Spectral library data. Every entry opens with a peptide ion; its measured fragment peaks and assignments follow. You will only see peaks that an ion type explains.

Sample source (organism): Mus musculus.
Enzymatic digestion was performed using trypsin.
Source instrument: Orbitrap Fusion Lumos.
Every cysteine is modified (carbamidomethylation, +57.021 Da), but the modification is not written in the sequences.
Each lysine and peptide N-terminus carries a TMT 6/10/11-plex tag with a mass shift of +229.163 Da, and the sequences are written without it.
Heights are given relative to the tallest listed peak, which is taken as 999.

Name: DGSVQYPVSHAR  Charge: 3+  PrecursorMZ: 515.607
136.076; 999 "imm(Y)"
157.109; 17 "y1-H2O+"
158.093; 57 "y1-NH3+"
169.134; 159 "int PV-CO"
175.119; 292 "y1+"
192.111; 27 "y3++"
197.104; 36 "int SH-CO"
197.129; 33 "int PV"
209.104; 45 "int HA"
225.099; 118 "int SH"
228.135; 18 "int VQ"
230.171; 232 "cleaved tag"
235.627; 26 "y4++"
246.157; 50 "y2+"
296.136; 68 "int SHA"
333.688; 101 "y6++"
345.198; 52 "b1+"
366.189; 69 "y3-NH3+"
383.216; 62 "y3+"
402.219; 93 "b2+"
421.220; 34 "int PVSH"
453.221; 86 "y4-NH3+"
461.257; 167 "a3+"
470.248; 353 "y4+"
471.242; 166 "b3-H2O+"
488.248; 25 "int VQYP"
489.251; 838 "b3+"
492.258; 34 "int PVSHA"
560.325; 335 "a4+"
569.317; 231 "y5+"
588.320; 539 "b4+"
648.358; 36 "y6-H2O+"
649.343; 58 "y6-NH3+"
666.369; 893 "y6+"
688.383; 150 "a5+"
716.378; 519 "b5+"
829.433; 122 "y7+"
851.444; 26 "a6+"
879.437; 39 "b6+"
940.464; 24 "y8-NH3+"
957.497; 24 "y8+"
Chance of being right: 0.99

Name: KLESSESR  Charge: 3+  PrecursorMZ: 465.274
158.093; 300 "y1-NH3+"
175.072; 28 "int SS"
175.119; 502 "y1+"
189.087; 28 "int ES-CO"
199.072; 40 "int ES-H2O"
217.082; 41 "int ES"
230.171; 661 "cleaved tag"
244.141; 46 "y2-H2O+"
245.125; 176 "y2-NH3+"
262.152; 999 "y2+"
286.104; 36 "int ESS-H2O"
294.218; 177 "b1++"
304.115; 38 "int ESS"
350.761; 92 "b2++"
415.282; 310 "b3++"
449.793; 31 "b4-H2O++"
458.798; 224 "b4++"
459.270; 41 "parent-H2O+++"
459.605; 58 "parent-H2O+++ 13C"
478.227; 63 "y4+"
493.309; 140 "b5-H2O++"
502.314; 254 "b5++"
547.248; 49 "y5-H2O+"
548.231; 30 "y5-NH3+"
557.830; 36 "b6-H2O++"
565.258; 289 "y5+"
566.835; 320 "b6++"
587.429; 36 "b1+"
676.291; 57 "y6-H2O+"
694.302; 111 "y6+"
789.374; 34 "y7-H2O+"
807.385; 191 "y7+"
Chance of being right: 0.99

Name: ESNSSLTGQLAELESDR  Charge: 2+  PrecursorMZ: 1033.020
158.092; 137 "y1-NH3+"
175.119; 841 "y1+"
230.170; 999 "cleaved tag"
331.218; 391 "a1+"
359.213; 325 "b1+"
377.178; 304 "y3+"
446.246; 225 "b2+"
560.288; 156 "b3+"
619.304; 218 "y5+"
647.322; 210 "b4+"
716.343; 205 "b5-H2O+"
734.353; 526 "b5+"
819.440; 162 "a6+"
847.438; 292 "b6+"
932.471; 131 "y8+"
1133.559; 168 "b9+"
1505.740; 147 "y14+"
Chance of being right: 0.99

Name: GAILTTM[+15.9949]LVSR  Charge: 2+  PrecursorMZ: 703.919
157.109; 13 "y1-H2O+"
158.093; 56 "y1-NH3+"
175.119; 225 "y1+"
230.171; 231 "cleaved tag"
244.141; 12 "y2-H2O+"
245.125; 108 "y2-NH3+"
259.198; 34 "a1+"
262.152; 52 "y2+"
287.193; 103 "b1+"
330.235; 133 "a2+"
344.194; 33 "y3-NH3+"
358.230; 244 "b2+"
361.221; 27 "y3+"
443.319; 136 "a3+"
457.278; 12 "y4-NH3+"
471.314; 261 "b3+"
474.305; 53 "y4+"
556.404; 45 "a4+"
557.342; 32 "y5-CH4SO+"
584.399; 213 "b4+"
657.452; 18 "a5+"
658.391; 40 "y6-CH4SO+"
667.436; 45 "b5-H2O+"
671.919; 999 "parent-CH4SO++"
685.447; 118 "b5+"
758.500; 35 "a6+"
759.438; 78 "y7-CH4SO+"
768.484; 85 "b6-H2O+"
786.495; 109 "b6+"
869.532; 162 "b7-CH4SO+"
872.522; 114 "y8-CH4SO+"
915.522; 11 "b7-H2O+"
933.530; 30 "b7+"
982.616; 68 "b8-CH4SO+"
985.607; 67 "y9-CH4SO+"
1056.643; 44 "y10-CH4SO+"
1081.685; 23 "b9-CH4SO+"
Chance of being right: 0.99